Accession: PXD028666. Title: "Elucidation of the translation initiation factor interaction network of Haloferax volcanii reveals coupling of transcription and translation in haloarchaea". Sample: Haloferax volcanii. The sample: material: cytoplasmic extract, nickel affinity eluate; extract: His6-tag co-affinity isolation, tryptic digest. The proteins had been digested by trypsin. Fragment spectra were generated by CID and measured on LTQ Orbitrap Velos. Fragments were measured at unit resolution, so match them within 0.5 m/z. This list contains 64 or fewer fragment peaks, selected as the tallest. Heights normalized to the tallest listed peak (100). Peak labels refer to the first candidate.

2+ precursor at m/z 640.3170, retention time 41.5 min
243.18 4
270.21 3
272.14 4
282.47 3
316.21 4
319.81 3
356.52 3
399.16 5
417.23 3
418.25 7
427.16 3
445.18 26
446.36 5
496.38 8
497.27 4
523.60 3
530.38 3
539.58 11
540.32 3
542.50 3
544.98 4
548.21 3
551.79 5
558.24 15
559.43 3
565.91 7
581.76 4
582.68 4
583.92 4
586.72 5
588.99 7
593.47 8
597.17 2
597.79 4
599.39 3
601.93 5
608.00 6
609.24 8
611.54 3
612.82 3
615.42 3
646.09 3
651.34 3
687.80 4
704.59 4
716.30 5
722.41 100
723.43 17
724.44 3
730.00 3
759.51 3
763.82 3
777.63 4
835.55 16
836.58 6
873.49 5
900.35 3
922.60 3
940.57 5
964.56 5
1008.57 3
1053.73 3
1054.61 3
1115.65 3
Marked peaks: 272.14 [y2], 496.38 [y4], 722.41 [y6], 835.55 [y7], 964.56 [y8], 539.58 [y9(2+)], 316.21 [b3], 445.18 [b4], 558.24 [b5], 1008.57 [b9], 427.16 [b4-18], 540.32 [b5-18], 417.23 [a4], 446.36 [b4 M+1], 559.43 [b5 M+1], 723.43 [y6 M+1], 836.58 [y7 M+1]
Matches:
- SDIEIPESHPR (confidence 0.99)
PTMs: none
Elemental formula: C54H86N16O20
Share of listed intensity explained: 55%